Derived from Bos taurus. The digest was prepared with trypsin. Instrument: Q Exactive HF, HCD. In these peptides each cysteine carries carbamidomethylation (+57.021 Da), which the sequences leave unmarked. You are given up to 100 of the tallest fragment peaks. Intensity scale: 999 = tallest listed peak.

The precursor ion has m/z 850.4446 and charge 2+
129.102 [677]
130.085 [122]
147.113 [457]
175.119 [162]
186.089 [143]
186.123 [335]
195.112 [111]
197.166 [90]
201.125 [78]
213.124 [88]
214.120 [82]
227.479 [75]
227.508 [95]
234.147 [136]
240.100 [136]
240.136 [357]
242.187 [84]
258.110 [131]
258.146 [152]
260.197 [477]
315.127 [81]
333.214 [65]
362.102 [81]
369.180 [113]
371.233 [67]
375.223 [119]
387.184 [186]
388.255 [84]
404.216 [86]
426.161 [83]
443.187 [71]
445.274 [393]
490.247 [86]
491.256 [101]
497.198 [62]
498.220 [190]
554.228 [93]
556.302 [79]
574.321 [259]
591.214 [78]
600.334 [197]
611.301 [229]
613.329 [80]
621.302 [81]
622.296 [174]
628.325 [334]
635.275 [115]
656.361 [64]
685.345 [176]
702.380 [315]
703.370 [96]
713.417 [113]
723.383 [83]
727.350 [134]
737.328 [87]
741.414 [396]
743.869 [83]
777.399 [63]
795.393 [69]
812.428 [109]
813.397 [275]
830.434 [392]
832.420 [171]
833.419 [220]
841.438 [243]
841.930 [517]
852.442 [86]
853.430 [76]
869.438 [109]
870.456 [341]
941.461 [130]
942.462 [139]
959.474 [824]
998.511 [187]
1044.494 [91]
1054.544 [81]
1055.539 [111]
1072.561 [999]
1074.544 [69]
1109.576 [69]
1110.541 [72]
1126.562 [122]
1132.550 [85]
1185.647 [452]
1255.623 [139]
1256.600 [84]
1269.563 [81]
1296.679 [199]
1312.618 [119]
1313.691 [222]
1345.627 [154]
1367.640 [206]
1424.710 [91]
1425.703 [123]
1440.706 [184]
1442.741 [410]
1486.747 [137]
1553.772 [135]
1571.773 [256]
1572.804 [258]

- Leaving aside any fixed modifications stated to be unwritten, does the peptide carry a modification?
  No modification to report.

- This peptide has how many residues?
  14 residues in total.

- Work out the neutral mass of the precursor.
  Take the m/z, subtract 1.00728, multiply what remains by 2, and you get 1698.875 Da.

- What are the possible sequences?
  * KEEQLLEQQEGQLK (very strong, 99%)

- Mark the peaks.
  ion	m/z
y1	147.113
y2	260.197
y3	388.255
y4	445.274
y5	574.321
y6	702.380
y7	830.434
y8	959.474
y9	1072.561
y10	1185.647
y11	1313.691
y12	1442.741
y13	1571.773
b2	258.146
b3	387.184
b5	628.325
b6	741.414
b7	870.456
b8	998.511
b9	1126.562
b10	1255.623
b11	1312.618
b12	1440.706
b13	1553.772
b13^2	777.399
y1-H2O	129.102
y1-NH3	130.085
y2-H2O	242.187
y3-NH3	371.233
y5-H2O	556.302
y6-NH3	685.345
y7-H2O	812.428
y7-NH3	813.397
y8-H2O	941.461
y8-NH3	942.462
y9-H2O	1054.544
y9-NH3	1055.539
y11-NH3	1296.679
y12-H2O	1424.710
y12-NH3	1425.703
b2-H2O	240.136
b3-H2O	369.180
b4-NH3	498.220
b5-NH3	611.301
b7-H2O	852.442
b7-NH3	853.430
b8-NH3^2	491.256
a5	600.334
a6	713.417
prec-H2O^2	841.438
prec-NH3^2	841.930
int(GQ)	186.089
int(EQ)	258.110
int(QEG)	315.127
int(QQEG)	443.187